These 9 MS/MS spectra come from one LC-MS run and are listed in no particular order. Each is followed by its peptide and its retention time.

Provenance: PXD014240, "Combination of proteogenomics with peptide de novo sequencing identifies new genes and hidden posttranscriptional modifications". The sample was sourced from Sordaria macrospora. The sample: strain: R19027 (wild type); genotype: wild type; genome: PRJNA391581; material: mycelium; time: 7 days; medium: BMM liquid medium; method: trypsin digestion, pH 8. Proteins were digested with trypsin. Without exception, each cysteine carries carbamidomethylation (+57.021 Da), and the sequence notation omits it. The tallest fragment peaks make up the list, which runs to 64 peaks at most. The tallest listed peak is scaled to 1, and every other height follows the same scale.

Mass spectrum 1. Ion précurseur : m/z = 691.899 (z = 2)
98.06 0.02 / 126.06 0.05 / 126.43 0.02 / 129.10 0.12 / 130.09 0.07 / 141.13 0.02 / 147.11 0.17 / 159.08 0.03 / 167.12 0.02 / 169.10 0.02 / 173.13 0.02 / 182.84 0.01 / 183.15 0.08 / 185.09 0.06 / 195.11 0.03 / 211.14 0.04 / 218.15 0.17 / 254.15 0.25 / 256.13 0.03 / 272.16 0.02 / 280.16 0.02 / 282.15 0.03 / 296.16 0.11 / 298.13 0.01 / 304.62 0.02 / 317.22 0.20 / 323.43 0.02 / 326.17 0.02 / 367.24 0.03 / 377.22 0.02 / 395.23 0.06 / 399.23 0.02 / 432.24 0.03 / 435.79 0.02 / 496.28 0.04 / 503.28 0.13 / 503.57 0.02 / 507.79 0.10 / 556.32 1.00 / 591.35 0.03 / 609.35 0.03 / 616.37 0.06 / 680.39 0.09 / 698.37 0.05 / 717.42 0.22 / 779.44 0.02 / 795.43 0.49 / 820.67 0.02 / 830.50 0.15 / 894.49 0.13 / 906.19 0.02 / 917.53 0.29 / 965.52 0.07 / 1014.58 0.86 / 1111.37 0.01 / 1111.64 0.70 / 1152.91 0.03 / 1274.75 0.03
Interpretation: ASLPPSLTIADVAK
Est. probability: 99%
Lower-ranked matches: none
Peak labels: y11^2 (556.32) | y10 (1014.58) | y11 (1111.64) | y9 (917.53) | b3-H2O (254.15) | y7 (717.42) | y3 (317.22) | y1 (147.11) | y2 (218.15) | y8 (830.50) | y5 (503.28) | y1-H2O (129.10) | y10^2 (507.79) | int LP-CO (183.15) | y1-NH3 (130.09) | int SLPP (395.23) | y6 (616.37) | int PS (185.09) | int PPSLT (496.28) | int LP (211.14) | int PP (195.11) | int PPS (282.15) | b2 (159.08) | y4 (432.24) | int PSLT (399.23) | b3 (272.16) | int PP-CO (167.12)
Recorded at 61.0 min

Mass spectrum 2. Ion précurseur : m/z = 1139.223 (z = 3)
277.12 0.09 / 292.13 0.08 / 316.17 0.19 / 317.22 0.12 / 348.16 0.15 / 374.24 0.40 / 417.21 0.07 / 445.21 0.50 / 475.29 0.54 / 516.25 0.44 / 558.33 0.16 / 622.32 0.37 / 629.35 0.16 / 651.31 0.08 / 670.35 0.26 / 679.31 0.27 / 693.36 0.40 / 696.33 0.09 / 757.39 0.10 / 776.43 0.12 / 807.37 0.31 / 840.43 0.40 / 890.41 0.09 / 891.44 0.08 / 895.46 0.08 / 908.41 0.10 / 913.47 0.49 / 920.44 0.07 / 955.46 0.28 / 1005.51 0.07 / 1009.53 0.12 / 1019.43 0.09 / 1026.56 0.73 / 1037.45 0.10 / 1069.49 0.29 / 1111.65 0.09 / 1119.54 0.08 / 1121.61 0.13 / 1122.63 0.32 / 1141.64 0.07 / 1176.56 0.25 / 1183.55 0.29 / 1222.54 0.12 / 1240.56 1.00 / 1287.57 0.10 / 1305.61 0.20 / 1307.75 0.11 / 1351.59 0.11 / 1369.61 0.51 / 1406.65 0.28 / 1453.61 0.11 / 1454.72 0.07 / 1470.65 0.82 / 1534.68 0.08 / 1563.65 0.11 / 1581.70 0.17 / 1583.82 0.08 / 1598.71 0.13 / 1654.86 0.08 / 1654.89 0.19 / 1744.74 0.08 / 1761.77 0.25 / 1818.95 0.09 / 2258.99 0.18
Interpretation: AKQENVSGVLLPAFEAYQTEGNNDFAM(ox)TGLGK
Est. probability: 99%
Lower-ranked matches: none
Peak labels: y12 (1240.56) | y14 (1470.65) | b10 (1026.56) | y5 (475.29) | y13 (1369.61) | int PAFE (445.21) | b9 (913.47) | int PAFEA (516.25) | y4 (374.24) | y8 (840.43) | y7 (693.36) | y6 (622.32) | y11 (1183.55) | y10 (1069.49) | y9 (955.46) | y14-CH4SO (1406.65) | int PAFEAY (679.31) | b6 (670.35) | y16 (1761.77) | y12-CH4SO (1176.56) | y13-CH4SO (1305.61) | int PAF (316.17) | b16 (1654.89) | y21-H2O (2258.99) | y15-NH3 (1581.70) | y6-CH4SO (558.33) | int AFE (348.16) | y15 (1598.71) | b10-NH3 (1009.53) | y8-CH4SO (776.43) | y3 (317.22) | y13-H2O (1351.59) | b7 (757.39) | int FE (277.12) | int YQ (292.13) | y16-NH3 (1744.74) | b9-H2O (895.46) | y11-CH4SO (1119.54) | y10-CH4SO (1005.51)
Recorded at 76.4 min

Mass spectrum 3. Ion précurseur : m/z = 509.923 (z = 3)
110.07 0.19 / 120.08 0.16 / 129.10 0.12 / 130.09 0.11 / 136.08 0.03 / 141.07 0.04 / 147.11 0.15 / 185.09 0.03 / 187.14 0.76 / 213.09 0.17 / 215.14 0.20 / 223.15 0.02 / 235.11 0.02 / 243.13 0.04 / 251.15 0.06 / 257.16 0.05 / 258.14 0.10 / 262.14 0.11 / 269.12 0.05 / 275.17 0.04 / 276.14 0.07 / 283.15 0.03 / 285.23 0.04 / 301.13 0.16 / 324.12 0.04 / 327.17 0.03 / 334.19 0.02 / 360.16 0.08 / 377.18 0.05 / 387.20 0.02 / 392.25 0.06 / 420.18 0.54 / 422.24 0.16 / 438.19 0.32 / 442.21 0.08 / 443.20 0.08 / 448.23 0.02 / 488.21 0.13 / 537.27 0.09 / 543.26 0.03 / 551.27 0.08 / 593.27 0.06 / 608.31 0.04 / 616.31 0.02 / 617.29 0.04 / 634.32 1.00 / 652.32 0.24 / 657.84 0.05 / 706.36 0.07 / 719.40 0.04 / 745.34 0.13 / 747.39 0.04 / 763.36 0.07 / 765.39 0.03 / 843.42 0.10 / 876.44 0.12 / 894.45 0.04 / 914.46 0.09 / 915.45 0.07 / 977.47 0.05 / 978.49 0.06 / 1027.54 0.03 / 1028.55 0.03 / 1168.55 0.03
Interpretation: HYHITLEPDFQK
Est. probability: 99%
Lower-ranked matches: none
Peak labels: y5 (634.32) | b3-H2O (420.18) | b3 (438.19) | b5 (652.32) | Imm-H (110.07) | int PD (213.09) | b2 (301.13) | y3 (422.24) | Imm-F (120.08) | y1 (147.11) | y6-H2O (745.34) | int PDFQ (488.21) | y1-H2O (129.10) | y7 (876.44) | y1-NH3 (130.09) | y2-NH3 (258.14) | y4 (537.27) | int PDF (360.16) | b4 (551.27) | y6 (763.36) | b4^2 (276.14) | int HI (251.15) | y2-H2O (257.16) | y5-NH3 (617.29) | y2 (275.17) | b7 (894.45) | b6-H2O (747.39) | int LE (243.13) | int PD-CO (185.09) | Imm-Y (136.08) | int HI-CO (223.15) | y5-H2O (616.31)
Likely also present: TLGTQLAHLTTEDK [z=3] - b2 (215.14) | y2 (262.14) | y5 (593.27) | y6 (706.36) | y7 (843.42) | y9 (1027.54)
Recorded at 37.0 min

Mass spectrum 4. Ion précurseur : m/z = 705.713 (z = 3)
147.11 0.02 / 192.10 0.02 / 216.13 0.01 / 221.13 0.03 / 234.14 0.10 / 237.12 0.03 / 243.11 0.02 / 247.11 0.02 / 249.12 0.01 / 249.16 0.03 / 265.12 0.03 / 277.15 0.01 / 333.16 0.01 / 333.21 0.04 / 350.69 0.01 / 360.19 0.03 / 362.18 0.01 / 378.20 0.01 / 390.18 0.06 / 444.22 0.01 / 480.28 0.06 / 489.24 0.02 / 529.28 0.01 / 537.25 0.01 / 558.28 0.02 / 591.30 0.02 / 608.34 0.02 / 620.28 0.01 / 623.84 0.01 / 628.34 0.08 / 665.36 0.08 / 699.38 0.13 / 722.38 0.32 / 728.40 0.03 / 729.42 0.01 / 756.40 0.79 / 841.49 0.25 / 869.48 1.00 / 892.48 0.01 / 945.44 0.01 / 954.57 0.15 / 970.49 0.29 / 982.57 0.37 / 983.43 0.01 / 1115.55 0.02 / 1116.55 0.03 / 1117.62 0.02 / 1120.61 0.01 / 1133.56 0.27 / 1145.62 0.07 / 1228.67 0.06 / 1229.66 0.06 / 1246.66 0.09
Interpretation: RSTPSVAGIIYTFGGQFVSK
Est. probability: 99%
Lower-ranked matches: none
Peak labels: b9 (869.48) | b8 (756.40) | b10 (982.57) | y7 (722.38) | y9 (970.49) | y10 (1133.56) | a9 (841.49) | a10 (954.57) | b7 (699.38) | y2 (234.14) | b12 (1246.66) | y6 (665.36) | b6 (628.34) | b11 (1145.62) | b12-NH3 (1229.66) | y4 (480.28) | int FGGQ (390.18) | b12-H2O (1228.67) | y3 (333.21) | int IYT-H2O (360.19) | y10-NH3 (1116.55) | int TF-CO (221.13) | int YT-CO (237.12) | int IY-CO (249.16) | int YT (265.12) | a8 (728.40) | int YT-H2O (247.11) | int GGQ (243.11) | y10-H2O (1115.55) | y5 (608.34) | y10-H2O^2 (558.28) | int IYT (378.20) | int GQF (333.16) | b5 (529.28) | b12^2 (623.84) | y2-H2O (216.13) | int TF (249.12) | int IY (277.15)
Recorded at 77.7 min

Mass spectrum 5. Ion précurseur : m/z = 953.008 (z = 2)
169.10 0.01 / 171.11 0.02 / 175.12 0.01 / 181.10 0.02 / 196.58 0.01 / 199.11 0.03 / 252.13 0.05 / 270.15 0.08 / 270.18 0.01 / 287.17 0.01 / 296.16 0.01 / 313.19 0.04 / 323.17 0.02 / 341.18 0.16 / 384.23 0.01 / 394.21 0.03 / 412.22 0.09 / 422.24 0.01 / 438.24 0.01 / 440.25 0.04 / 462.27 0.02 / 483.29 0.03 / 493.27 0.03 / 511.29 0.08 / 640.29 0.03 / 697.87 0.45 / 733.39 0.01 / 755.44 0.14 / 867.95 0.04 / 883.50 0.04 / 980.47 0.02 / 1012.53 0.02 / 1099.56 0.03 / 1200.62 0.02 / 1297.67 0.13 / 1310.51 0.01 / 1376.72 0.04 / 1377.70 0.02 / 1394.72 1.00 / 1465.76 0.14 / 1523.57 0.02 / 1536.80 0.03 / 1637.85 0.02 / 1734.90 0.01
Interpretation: AVPTAAPPTSEQPPVSSLR
Est. probability: 99%
Lower-ranked matches: none
Peak labels: y13 (1394.72) | y13^2 (697.87) | int PTAA (341.18) | y14 (1465.76) | y7 (755.44) | y12 (1297.67) | b6 (511.29) | int PTA (270.15) | int PTA-H2O (252.13) | y8 (883.50) | y13-H2O (1376.72) | y17^2 (867.95) | b5 (440.25) | int PT (199.11) | a6 (483.29) | y10 (1099.56) | int PPTSEQ (640.29) | y15 (1536.80) | b6-H2O (493.27) | y11 (1200.62) | y9 (1012.53) | int PT-H2O (181.10) | y4 (462.27) | b2 (171.11) | y13-NH3 (1377.70) | int QPP (323.17) | y16 (1637.85) | b5-H2O (422.24) | int PTAAP (438.24) | int PPT (296.16) | y1 (175.12) | y14^2 (733.39) | y17 (1734.90) | int AP (169.10)
Recorded at 46.4 min

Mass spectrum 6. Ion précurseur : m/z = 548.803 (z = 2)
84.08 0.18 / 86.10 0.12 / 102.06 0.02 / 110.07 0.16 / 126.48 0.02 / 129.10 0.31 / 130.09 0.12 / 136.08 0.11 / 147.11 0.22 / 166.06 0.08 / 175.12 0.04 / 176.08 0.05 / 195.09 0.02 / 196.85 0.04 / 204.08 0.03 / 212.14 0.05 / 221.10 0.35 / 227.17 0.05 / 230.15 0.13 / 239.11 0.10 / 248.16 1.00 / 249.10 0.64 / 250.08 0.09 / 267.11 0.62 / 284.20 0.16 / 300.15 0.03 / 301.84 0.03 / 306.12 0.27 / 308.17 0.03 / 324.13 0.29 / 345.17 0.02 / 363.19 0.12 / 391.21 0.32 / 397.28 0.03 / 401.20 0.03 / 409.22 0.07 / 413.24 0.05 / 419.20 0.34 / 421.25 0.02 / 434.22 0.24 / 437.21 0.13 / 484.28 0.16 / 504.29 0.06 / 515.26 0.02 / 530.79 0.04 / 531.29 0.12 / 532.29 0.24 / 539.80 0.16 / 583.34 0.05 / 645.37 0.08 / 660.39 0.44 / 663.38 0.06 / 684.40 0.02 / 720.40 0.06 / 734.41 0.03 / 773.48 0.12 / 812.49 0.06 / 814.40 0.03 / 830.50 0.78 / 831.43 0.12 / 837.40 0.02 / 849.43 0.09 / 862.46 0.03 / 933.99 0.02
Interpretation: EHGIIIADTK
Est. probability: 99%
Lower-ranked matches: none
Peak labels: y2 (248.16) | y8 (830.50) | b2-H2O (249.10) | b2 (267.11) | y6 (660.39) | b4-H2O (419.20) | y1-H2O (129.10) | b3 (324.13) | b3-H2O (306.12) | y4 (434.22) | b5-H2O (532.29) | y1 (147.11) | Imm-K-NH3 (84.08) | int GII (284.20) | Imm-H (110.07) | p-H2O^2 (539.80) | y9^2 (484.28) | y2-H2O (230.15) | b4 (437.21) | y7 (773.48) | b8-H2O (831.43) | y3 (363.19) | y1-NH3 (130.09) | Imm-L/I (86.10) | a2 (239.11) | b8 (849.43) | b6-H2O (645.37) | a4 (409.22) | b6 (663.38) | y8-H2O (812.49) | int IIAD (413.24) | int II (227.17) | int GIII (397.28) | int HGI (308.17) | int IAD (300.15) | b7 (734.41) | int HG (195.09) | a1 (102.06) | int HGII (421.25) | y3-H2O (345.17)
Recorded at 18.2 min

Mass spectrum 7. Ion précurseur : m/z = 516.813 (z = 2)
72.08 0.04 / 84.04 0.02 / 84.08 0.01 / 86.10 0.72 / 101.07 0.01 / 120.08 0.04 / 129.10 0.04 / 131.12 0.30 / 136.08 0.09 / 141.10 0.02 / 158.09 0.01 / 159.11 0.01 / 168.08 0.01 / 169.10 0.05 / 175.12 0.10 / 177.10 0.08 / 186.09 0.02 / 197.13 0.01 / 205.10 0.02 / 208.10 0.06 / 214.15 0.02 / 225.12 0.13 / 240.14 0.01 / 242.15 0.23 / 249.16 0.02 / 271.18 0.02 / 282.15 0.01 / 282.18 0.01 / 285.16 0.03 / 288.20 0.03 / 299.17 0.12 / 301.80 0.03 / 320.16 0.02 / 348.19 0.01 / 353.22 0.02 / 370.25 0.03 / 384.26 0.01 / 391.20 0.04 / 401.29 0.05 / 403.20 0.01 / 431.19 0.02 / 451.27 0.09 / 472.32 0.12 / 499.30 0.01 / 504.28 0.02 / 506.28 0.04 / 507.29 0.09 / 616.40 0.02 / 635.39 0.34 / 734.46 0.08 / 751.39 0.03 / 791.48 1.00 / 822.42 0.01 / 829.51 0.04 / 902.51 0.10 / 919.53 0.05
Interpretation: LQGVYALLR
Est. probability: 99%
Lower-ranked matches: none
Peak labels: y7 (791.48) | Imm-L/I (86.10) | y5 (635.39) | b2 (242.15) | b2-NH3 (225.12) | y4 (472.32) | b3 (299.17) | y8-NH3 (902.51) | y1 (175.12) | Imm-Y (136.08) | y6 (734.46) | y3 (401.29) | y8 (919.53) | int GVYA (391.20) | Imm-V (72.08) | y2 (288.20) | int QGV (285.16) | a3 (271.18) | int QG (186.09) | a2 (214.15) | int GVY (320.16) | Imm-Q-NH3 (84.04) | y3-NH3 (384.26) | y1-NH3 (158.09) | Imm-Q (101.07) | int YAL (348.19) | b3-NH3 (282.15)
Recorded at 56.1 min

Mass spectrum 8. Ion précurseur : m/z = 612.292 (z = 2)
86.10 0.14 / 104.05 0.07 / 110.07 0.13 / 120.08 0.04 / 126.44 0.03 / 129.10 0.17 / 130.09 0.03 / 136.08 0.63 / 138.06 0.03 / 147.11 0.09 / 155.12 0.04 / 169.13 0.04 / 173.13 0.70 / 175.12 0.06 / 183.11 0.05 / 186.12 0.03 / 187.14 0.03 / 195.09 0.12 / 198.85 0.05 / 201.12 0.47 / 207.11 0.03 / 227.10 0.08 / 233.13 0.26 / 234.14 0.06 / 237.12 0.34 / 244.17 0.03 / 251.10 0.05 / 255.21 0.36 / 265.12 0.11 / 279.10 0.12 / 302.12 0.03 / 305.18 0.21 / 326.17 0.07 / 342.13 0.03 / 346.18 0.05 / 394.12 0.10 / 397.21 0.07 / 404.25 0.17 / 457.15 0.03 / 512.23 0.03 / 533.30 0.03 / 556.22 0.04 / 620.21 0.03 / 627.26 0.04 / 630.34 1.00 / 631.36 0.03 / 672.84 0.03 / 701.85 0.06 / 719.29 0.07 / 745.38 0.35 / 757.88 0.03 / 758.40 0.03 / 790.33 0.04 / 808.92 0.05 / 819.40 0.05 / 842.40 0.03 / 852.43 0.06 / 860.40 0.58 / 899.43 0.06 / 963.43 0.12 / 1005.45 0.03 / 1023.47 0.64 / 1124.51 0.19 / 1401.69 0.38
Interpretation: VTYDDPEVASK
Est. probability: 99%
Lower-ranked matches: none
Peak labels: y6 (630.34) | a2 (173.13) | y9 (1023.47) | Imm-Y (136.08) | y8 (860.40) | b2 (201.12) | y7 (745.38) | int TY-CO (237.12) | y3 (305.18) | y10 (1124.51) | y4 (404.25) | y1-H2O (129.10) | int YD (279.10) | int TY (265.12) | int YDD (394.12) | y1 (147.11) | int PE (227.10) | int PEVA (397.21) | int PEV (326.17) | y2 (234.14) | b3-H2O (346.18) | b2-H2O (183.11) | int YD-CO (251.10) | y8-H2O (842.40) | y9^2 (512.23) | int DDPE (457.15) | y9-H2O (1005.45) | y5 (533.30) | y1-NH3 (130.09) | int DPE (342.13)
Recorded at 21.1 min

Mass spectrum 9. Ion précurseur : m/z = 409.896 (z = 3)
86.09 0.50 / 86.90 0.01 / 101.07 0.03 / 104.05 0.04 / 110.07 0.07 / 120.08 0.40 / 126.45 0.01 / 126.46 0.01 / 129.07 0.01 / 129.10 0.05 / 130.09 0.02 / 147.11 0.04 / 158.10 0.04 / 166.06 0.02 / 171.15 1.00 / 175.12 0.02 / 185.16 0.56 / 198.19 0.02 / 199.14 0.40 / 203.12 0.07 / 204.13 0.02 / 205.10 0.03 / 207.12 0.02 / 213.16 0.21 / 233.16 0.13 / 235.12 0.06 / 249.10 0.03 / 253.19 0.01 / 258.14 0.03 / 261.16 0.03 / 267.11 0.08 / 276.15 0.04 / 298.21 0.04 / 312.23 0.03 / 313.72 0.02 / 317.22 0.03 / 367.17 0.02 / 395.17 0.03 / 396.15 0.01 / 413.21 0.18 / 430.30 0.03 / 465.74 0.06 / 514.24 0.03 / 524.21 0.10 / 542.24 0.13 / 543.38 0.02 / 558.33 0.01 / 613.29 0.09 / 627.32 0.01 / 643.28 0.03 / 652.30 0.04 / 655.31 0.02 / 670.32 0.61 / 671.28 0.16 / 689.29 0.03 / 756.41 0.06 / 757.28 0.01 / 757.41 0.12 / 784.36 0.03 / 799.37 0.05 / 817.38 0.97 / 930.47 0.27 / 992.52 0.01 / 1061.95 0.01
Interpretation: VVVLFGAEHEK
Est. probability: 99%
Lower-ranked matches: none
Peak labels: a2 (171.15) | y7 (817.38) | y6 (670.32) | int VL-CO (185.16) | Imm-L/I (86.09) | b2 (199.14) | Imm-F (120.08) | y8 (930.47) | int VL (213.16) | y3 (413.21) | int LF-CO (233.16) | y5 (613.29) | int EH (267.11) | Imm-H (110.07) | y8^2 (465.74) | y7-H2O (799.37) | y1-H2O (129.10) | b3 (298.21) | y6-H2O (652.30) | y1 (147.11) | y2 (276.15) | int FG (205.10) | int LF (261.16) | y2-H2O (258.14) | int GAEH (395.17) | int VVL (312.23) | int EH-H2O (249.10) | int GA-CO (101.07) | y1-NH3 (130.09) | int GA (129.07) | int EHE (396.15)
Recorded at 32.8 min